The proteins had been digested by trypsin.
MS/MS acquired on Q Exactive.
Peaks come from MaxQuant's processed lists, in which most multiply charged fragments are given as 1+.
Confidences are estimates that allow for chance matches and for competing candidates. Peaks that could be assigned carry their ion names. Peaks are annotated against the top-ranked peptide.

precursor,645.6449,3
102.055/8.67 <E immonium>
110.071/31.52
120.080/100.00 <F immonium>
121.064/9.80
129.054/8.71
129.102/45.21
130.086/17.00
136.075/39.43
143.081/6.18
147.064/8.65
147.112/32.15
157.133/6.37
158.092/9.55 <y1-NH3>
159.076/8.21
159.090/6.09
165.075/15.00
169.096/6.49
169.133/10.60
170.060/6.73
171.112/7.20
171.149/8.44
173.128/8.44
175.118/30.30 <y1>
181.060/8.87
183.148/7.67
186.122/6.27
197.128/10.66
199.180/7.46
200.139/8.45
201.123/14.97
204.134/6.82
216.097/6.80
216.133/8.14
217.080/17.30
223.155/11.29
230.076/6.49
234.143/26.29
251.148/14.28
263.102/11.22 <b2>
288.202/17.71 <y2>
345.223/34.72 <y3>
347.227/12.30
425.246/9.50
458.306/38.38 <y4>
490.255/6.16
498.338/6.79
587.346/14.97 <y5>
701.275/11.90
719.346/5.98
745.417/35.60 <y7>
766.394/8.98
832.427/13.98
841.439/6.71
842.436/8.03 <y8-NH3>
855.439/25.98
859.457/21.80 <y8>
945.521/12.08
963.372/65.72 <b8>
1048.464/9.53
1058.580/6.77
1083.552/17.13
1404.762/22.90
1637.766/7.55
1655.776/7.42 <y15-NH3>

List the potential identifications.
FDNAREDDINTGEIGIR
Confidence: firm

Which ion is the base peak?
What appears at m/z 120.080 is F immonium, namely the immonium ion of phenylalanine.